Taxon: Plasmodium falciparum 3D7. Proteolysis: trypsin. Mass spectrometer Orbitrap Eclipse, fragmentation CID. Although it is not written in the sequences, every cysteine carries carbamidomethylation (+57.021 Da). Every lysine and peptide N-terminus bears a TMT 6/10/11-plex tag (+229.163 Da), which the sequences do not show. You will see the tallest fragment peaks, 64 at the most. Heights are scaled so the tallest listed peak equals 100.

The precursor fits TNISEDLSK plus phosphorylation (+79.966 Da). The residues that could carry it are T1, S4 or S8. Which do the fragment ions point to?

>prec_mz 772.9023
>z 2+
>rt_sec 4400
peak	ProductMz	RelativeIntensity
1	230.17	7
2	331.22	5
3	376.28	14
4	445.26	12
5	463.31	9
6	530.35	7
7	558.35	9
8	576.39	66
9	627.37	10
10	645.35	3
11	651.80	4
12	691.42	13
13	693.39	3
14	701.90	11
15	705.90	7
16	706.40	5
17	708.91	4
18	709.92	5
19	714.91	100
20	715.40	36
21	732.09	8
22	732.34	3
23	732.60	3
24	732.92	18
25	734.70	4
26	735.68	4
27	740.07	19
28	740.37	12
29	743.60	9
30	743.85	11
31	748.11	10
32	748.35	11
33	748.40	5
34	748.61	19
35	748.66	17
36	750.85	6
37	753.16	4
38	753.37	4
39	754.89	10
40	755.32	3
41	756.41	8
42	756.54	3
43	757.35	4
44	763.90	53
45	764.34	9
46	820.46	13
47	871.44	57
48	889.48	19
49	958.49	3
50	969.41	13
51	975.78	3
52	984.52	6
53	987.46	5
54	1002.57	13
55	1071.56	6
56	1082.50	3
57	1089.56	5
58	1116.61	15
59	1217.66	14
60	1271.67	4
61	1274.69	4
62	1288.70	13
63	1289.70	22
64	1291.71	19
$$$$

S4 is the modified position, so the peptide reads TNIS[Phospho]EDLSK. Modification at S4 explains b_2 at 445.26, b_3 at 558.35 and y_6 at 987.46; modification at T1 does not. y_3 at 576.39, y_4 at 691.42 and y_5 at 820.46: consistent with S4, not with S8.

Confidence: secure, 99%
Identified fragments: 230.17 tag ion, 331.22 b_1, 376.28 y_1, 445.26 b_2, 463.31 y_2, 530.35 a_3, 558.35 b_3, 576.39 y_3, 627.37 b_4-H3PO4, 691.42 y_4, 756.41 b_5-H3PO4, 763.90 precursor-H2O 2+, 820.46 y_5, 871.44 b_6-H3PO4, 889.48 y_6-H3PO4, 969.41 b_6, 984.52 b_7-H3PO4, 987.46 y_6, 1002.57 y_7-H3PO4, 1071.56 b_8-H3PO4, 1082.50 b_7, 1116.61 y_8-H3PO4